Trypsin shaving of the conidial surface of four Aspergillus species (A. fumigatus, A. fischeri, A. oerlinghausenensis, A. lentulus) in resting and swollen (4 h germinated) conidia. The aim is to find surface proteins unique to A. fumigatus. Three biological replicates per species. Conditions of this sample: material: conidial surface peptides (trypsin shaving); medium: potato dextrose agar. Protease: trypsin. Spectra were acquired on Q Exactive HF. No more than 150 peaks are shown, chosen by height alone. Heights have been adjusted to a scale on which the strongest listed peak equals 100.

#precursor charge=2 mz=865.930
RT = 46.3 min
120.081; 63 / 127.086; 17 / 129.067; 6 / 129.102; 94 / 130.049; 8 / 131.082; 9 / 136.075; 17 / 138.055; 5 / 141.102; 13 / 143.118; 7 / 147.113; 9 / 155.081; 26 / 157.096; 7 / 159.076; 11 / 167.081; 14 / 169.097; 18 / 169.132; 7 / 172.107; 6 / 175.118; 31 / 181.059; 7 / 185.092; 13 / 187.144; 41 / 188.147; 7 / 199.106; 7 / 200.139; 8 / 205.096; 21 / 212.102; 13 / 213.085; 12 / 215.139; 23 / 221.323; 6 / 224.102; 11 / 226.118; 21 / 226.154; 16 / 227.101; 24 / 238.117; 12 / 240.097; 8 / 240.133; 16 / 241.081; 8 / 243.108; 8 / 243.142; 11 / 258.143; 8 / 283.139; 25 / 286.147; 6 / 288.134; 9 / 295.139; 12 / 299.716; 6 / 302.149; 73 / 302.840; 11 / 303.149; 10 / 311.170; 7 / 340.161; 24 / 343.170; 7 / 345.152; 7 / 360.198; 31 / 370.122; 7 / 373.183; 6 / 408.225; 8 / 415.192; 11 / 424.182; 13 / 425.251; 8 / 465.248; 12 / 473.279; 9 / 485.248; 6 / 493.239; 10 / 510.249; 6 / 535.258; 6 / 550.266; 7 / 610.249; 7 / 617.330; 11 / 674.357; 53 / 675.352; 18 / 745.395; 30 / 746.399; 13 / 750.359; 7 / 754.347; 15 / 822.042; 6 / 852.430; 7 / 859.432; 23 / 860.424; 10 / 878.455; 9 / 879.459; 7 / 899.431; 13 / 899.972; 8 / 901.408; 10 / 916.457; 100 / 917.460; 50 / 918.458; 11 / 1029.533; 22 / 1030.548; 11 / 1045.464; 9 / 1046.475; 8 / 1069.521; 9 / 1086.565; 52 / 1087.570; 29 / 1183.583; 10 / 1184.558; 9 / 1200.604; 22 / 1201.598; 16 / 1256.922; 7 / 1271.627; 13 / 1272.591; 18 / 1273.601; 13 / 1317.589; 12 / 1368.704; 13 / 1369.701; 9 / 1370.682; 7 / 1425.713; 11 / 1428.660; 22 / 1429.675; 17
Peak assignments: 120.081 [imm(F)], 131.082 [a2], 159.076 [b2], 175.118 [y1], 226.118 [internal GPA], 240.133 [internal GSL-H2O], 243.108 [internal ANG], 258.143 [internal GSL], 283.139 [internal PAN], 286.147 [y3-NH3], 288.134 [b3-H2O], 302.149 [internal FGP], 303.149 [internal FGP 13C], 340.161 [internal GPAN], 343.170 [y4-NH3], 345.152 [b4-H2O], 360.198 [y4], 373.183 [internal AFGP], 473.279 [y5], 617.330 [y7], 674.357 [y8], 745.395 [y9], 746.399 [y9 13C], 859.432 [y10], 899.431 [y11-NH3], 916.457 [y11], 917.460 [y11 13C], 918.458 [y11 13C2], 1029.533 [y12], 1069.521 [y13-NH3], 1086.565 [y13], 1087.570 [y13 13C], 1183.583 [y14-NH3], 1200.604 [y14], 1201.598 [y14 13C], 1271.627 [y15], 1368.704 [y16], 1369.701 [y16 13C], 1425.713 [y17], 1428.660 [b17], 1429.675 [b17 13C]
Sequence: SAFGPANGLGNAGGSLGGAR
Est. probability: 0.50
Alternatives: SAFGPANGLGNAGGSIGGAR, 0.50
Measured neutral mass: 1729.845 Da